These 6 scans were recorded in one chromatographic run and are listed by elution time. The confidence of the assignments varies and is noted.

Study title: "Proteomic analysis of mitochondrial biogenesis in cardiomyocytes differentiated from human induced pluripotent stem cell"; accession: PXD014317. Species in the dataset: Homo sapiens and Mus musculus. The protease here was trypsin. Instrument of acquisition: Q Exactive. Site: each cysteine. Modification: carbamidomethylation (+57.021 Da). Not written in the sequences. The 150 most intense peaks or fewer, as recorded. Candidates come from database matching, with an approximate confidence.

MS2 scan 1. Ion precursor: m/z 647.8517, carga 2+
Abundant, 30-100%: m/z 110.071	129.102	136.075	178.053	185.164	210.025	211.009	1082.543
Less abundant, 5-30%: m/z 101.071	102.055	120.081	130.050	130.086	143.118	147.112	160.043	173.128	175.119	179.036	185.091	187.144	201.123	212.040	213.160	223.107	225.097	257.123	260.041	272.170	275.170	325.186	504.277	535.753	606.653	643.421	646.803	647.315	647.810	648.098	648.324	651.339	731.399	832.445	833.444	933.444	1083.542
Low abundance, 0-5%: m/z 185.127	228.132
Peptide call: LVSYTNLTQGAK [almost certain, 99%]
Assignments: 101.071 (imm(Q)), 129.102 (y1-H2O+), 130.086 (y1-NH3+), 136.075 (imm(Y)), 147.112 (y1+), 185.164 (a2+), 201.123 (y2-NH3+), 213.160 (b2+), 257.123 (int. QGA), 275.170 (y3+), 504.277 (y5+), 731.399 (y7+), 832.445 (y8+), 833.444 (y8+ isotope), 1082.543 (y10+), 1083.542 (y10+ isotope)

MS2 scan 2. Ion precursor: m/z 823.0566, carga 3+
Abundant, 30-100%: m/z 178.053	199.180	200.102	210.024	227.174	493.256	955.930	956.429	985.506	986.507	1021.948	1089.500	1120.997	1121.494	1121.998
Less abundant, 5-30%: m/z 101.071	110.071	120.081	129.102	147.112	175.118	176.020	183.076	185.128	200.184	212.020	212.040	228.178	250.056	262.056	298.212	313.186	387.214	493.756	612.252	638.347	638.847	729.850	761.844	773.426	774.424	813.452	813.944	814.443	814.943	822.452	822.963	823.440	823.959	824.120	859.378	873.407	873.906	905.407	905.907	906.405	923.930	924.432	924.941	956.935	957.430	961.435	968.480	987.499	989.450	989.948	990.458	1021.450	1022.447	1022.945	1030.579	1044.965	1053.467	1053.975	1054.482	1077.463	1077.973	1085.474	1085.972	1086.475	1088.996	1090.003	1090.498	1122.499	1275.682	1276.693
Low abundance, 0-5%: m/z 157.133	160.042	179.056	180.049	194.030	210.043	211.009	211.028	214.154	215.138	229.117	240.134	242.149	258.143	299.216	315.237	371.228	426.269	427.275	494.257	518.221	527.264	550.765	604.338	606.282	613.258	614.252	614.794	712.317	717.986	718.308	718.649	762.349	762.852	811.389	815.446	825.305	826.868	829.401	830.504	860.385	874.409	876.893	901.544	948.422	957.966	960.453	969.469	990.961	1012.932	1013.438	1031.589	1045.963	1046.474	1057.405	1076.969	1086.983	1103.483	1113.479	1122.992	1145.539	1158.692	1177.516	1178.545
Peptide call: ILAQMTGTEYMQDPDEEALRR [about even, 45%]
Assignments: 101.071 (imm(Q)), 157.133 (int. LA-CO), 175.118 (y1+), 185.128 (int. LA), 199.180 (a2+), 200.102 (int. AQ), 200.184 (a2+ isotope), 227.174 (b2+), 228.178 (b2+ isotope), 298.212 (b3+), 299.216 (b3+ isotope), 313.186 (int. LAQ), 387.214 (y6++), 426.269 (b4+), 493.256 (y8++), 493.756 (y8++ isotope), 494.257 (y8++ 2nd isotope), 550.765 (y9++), 606.282 (y10-NH3++), 614.794 (y10++), 761.844 (y12++), 762.349 (y12++ isotope), 762.852 (y12++ 2nd isotope), 773.426 (y6+), 774.424 (y6+ isotope), 876.893 (y14++), 905.407 (y15++), 905.907 (y15++ isotope), 906.405 (y15++ 2nd isotope), 955.930 (y16++), 956.429 (y16++ isotope), 956.935 (y16++ 2nd isotope), 957.430 (y16++ 3rd isotope), 968.480 (y8-NH3+), 985.506 (y8+), 986.507 (y8+ isotope), 1012.932 (y17-NH3++), 1013.438 (y17-NH3++ isotope), 1021.450 (y17++), 1021.948 (y17++ isotope), 1022.447 (y17++ 2nd isotope), 1022.945 (y17++ 3rd isotope), 1076.969 (y18-NH3++), 1085.474 (y18++), 1085.972 (y18++ isotope), 1086.475 (y18++ 2nd isotope), 1086.983 (y18++ 3rd isotope), 1120.997 (y19++), 1121.494 (y19++ isotope), 1121.998 (y19++ 2nd isotope), 1122.499 (y19++ 3rd isotope)
Probably co-isolated: QLDEKEALISQLTR/2 at m/z 822.45, with 242.149 (b2+), 604.338 (y5+), 830.504 (y7+), 901.544 (y8+), 1030.579 (y9+)

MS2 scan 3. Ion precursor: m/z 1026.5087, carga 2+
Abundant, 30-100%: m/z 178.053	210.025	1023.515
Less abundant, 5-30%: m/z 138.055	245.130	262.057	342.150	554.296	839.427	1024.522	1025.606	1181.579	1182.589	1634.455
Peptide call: IMAENAAGISAPSPTSPFYK [highly likely, 90%]
Assignments: 245.130 (b2+), 554.296 (y4+), 839.427 (y7+), 1023.515 (y9+), 1024.522 (y9+ isotope), 1181.579 (y11+), 1182.589 (y11+ isotope)

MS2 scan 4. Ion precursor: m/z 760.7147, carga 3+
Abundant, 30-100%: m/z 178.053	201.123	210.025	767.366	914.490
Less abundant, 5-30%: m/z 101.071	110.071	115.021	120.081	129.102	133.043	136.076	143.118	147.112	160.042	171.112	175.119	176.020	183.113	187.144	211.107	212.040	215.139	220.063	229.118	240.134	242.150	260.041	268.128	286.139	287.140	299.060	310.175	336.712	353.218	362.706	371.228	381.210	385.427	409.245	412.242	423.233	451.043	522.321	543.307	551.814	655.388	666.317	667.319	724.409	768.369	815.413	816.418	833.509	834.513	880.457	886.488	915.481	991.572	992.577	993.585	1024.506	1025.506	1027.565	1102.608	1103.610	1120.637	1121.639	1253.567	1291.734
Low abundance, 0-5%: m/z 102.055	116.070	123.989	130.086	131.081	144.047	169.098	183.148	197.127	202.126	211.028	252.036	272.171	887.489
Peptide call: RGITNLCVIGGDGSLTGADTFR [highly likely, 90%]
Assignments: 120.081 (imm(F)), 133.043 (imm(C(cam))), 175.119 (y1+), 423.233 (y3+), 655.388 (b6+), 666.317 (y6+), 667.319 (y6+ isotope), 767.366 (y7+), 768.369 (y7+ isotope), 815.413 (b7+), 880.457 (y8+), 886.488 (a8+), 887.489 (a8+ isotope), 914.490 (b8+), 1024.506 (y10+), 1025.506 (y10+ isotope), 1027.565 (b9+), 1253.567 (y13+)

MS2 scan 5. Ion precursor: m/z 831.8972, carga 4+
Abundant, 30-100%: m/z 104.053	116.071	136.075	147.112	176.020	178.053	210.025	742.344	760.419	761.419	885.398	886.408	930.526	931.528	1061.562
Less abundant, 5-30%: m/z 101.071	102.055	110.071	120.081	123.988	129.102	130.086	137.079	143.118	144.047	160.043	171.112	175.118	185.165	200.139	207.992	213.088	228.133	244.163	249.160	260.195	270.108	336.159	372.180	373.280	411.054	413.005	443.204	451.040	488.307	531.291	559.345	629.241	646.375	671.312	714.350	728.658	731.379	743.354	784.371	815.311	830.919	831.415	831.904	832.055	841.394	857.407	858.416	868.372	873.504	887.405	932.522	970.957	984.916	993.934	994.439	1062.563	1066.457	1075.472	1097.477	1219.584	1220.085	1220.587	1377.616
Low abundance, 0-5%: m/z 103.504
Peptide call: QREEQAEPDGTEEADKSAYLM(ox)GLNSADLLK [highly likely, 90%]
Assignments: 101.071 (a1+), 102.055 (imm(E)), 104.053 (imm(M)), 129.102 (y1-H2O+), 130.086 (y1-NH3+), 136.075 (imm(Y)), 137.079 (imm(Y) isotope), 147.112 (y1+), 260.195 (y2+), 270.108 (int. PDG), 336.159 (b5++), 373.280 (y3+), 488.307 (y4+), 559.345 (y5+), 629.241 (int. PDGTEE), 646.375 (y6+), 671.312 (b5+), 714.350 (a6+), 742.344 (b6+), 760.419 (y7+), 761.419 (y7+ isotope), 873.504 (y8+), 930.526 (y9+), 931.528 (y9+ isotope)

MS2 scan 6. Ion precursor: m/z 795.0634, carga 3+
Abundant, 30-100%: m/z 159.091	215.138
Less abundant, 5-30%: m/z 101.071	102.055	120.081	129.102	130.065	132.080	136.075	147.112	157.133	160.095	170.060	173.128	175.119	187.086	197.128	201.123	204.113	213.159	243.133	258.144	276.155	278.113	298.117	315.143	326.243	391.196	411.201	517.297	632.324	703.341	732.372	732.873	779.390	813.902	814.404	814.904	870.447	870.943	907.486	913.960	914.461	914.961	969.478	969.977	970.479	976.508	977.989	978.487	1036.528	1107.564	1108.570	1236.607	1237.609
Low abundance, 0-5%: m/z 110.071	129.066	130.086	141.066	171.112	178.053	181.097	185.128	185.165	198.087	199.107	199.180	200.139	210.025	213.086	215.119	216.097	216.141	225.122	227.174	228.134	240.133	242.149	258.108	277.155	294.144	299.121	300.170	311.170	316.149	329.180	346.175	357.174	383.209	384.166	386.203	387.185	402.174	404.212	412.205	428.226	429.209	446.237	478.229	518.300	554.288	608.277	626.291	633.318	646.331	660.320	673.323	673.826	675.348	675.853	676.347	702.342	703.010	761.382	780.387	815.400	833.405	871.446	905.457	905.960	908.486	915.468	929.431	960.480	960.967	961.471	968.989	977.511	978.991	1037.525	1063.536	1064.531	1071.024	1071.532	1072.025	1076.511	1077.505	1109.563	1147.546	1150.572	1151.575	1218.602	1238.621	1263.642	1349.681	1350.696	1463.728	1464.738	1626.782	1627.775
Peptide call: ELWQSIYNLEAEKFDLQEK [almost certain, 99%]
Assignments: 101.071 (imm(Q)), 102.055 (a1+), 120.081 (imm(F)), 129.102 (y1-H2O+), 130.086 (y1-NH3+), 136.075 (imm(Y)), 147.112 (y1+), 159.091 (imm(W)), 160.095 (imm(W) isotope), 173.128 (int. SI-CO), 198.087 (int. QS-H2O), 200.139 (int. NL-CO), 201.123 (int. SI), 215.138 (a2+), 216.097 (int. QS), 216.141 (a2+ isotope), 225.122 (b2-H2O+), 228.134 (int. NL), 242.149 (int. LQ), 243.133 (b2+), 258.108 (int. QE), 258.144 (y2-H2O+), 276.155 (y2+), 277.155 (int. IY), 278.113 (int. YN), 300.170 (int. LW), 311.170 (int. QSI-H2O), 315.143 (int. WQ), 316.149 (int. WQ isotope), 329.180 (int. QSI), 357.174 (int. NLE), 384.166 (int. WQS-H2O), 386.203 (y3-H2O+), 387.185 (y3-NH3+), 391.196 (int. IYN), 402.174 (int. WQS), 404.212 (y3+), 411.201 (b3-H2O+), 412.205 (b3-H2O+ isotope), 428.226 (int. LWQ), 429.209 (b3+), 478.229 (int. SIYN), 517.297 (y4+), 518.300 (y4+ isotope), 554.288 (y9++), 626.291 (b5-H2O+), 632.324 (y5+), 675.348 (y11++), 675.853 (y11++ isotope), 732.372 (y12++), 732.873 (y12++ isotope), 761.382 (y6-H2O+), 779.390 (y6+), 780.387 (y6+ isotope), 813.902 (y13++), 814.404 (y13++ isotope), 814.904 (y13++ 2nd isotope), 815.400 (y13++ 3rd isotope), 870.447 (y14++), 870.943 (y14++ isotope), 871.446 (y14++ 2nd isotope), 907.486 (y7+), 908.486 (y7+ isotope), 913.960 (y15++), 914.461 (y15++ isotope), 914.961 (y15++ 2nd isotope), 915.468 (y15++ 3rd isotope), 968.989 (y16-H2O++), 969.478 (y16-NH3++), 969.977 (y16-NH3++ isotope), 970.479 (y16-NH3++ 2nd isotope), 977.989 (y16++), 978.487 (y16++ isotope), 978.991 (y16++ 2nd isotope), 1036.528 (y8+), 1037.525 (y8+ isotope), 1071.024 (y17++), 1071.532 (y17++ isotope), 1072.025 (y17++ 2nd isotope), 1107.564 (y9+), 1108.570 (y9+ isotope), 1218.602 (y10-H2O+), 1236.607 (y10+), 1237.609 (y10+ isotope), 1238.621 (y10+ 2nd isotope), 1349.681 (y11+), 1350.696 (y11+ isotope), 1463.728 (y12+), 1464.738 (y12+ isotope), 1626.782 (y13+), 1627.775 (y13+ isotope)